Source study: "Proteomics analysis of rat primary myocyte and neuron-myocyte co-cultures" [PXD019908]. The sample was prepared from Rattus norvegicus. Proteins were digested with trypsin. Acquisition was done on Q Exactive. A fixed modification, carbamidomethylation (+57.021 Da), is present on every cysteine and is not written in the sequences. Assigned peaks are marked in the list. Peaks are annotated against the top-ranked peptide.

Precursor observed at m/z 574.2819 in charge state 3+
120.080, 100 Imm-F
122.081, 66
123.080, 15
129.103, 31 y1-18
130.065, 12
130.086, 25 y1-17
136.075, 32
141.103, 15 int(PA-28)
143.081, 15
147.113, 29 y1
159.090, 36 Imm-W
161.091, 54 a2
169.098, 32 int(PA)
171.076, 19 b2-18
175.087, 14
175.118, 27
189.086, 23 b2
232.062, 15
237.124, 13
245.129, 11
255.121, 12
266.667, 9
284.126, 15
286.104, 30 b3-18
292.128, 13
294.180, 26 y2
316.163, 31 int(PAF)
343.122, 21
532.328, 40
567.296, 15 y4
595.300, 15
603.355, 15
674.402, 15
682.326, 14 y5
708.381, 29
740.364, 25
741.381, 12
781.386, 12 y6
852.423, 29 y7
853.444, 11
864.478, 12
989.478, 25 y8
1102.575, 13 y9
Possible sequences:
1. TSDPAFLHAVDSWFK 99%
PTMs: none; Elemental formula: C81H113N19O23; Theoretical neutral mass: 1719.8257 Da; Cleavages seen: 9 of 14; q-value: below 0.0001; From protein: Glb1l protein (Glb1l, F7FBB9); Protein positions: 143-157; Taxon: Rattus norvegicus; Precursor neutral mass: 1719.824 Da; Order not fixed by the main ion series: T1-S2, D3-F6, S12-W13